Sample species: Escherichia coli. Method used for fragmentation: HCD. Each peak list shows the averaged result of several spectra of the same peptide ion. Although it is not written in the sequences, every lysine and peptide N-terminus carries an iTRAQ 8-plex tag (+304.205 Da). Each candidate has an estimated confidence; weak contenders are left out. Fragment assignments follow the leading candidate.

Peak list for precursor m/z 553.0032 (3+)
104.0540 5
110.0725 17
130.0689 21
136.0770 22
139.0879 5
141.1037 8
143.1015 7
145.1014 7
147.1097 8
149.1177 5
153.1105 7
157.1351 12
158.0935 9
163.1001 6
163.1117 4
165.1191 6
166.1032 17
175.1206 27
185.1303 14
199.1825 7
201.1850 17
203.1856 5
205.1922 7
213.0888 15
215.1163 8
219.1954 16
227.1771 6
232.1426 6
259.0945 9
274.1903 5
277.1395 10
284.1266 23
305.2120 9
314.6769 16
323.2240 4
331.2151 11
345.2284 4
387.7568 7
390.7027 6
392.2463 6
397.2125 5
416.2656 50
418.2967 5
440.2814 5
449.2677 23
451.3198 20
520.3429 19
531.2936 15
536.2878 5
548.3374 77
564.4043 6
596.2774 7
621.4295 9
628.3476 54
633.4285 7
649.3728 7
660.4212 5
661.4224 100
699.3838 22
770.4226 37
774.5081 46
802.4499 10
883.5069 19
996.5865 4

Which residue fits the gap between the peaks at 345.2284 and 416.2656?
Spacing 71.0372 -> alanine (A), residue mass 71.0371.

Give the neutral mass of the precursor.
Neutral mass = 3 × (m/z − 1.00728) = 1655.988 Da.

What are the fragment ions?
175.1206 (y1+) | 232.1426 (y2+) | 345.2284 (y3+) | 416.2656 (y4+) | 531.2936 (y5+) | 628.3476 (y6+) | 314.6769 (y6++) | 699.3838 (y7+) | 770.4226 (y8+) | 883.5069 (y9+) | 996.5865 (y10+) | 392.2463 (b1+) | 449.2677 (b2+) | 548.3374 (b3+) | 661.4224 (b4+) | 774.5081 (b5+) | 158.0935 (y1-NH3+) | 215.1163 (y2-NH3+) | 520.3429 (a3+) | 633.4285 (a4+) | 157.1351 (internal-LA-CO) | 185.1303 (internal-LA) | 199.1825 (internal-LI-CO) | 213.0888 (internal-PD) | 227.1771 (internal-LI) | 284.1266 (internal-APD) | 397.2125 (internal-PDAL) | 305.2120 (cleaved tag)

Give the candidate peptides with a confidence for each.
SGVLILAAPDALGR, probability 99%

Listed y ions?
y1, y2, y3, y4, y5, y6, y7, y8, y9 and y10.

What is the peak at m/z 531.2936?
Assignment for m/z 531.2936: y5+, i.e. the last 5 residues (DALGR), charge 1+.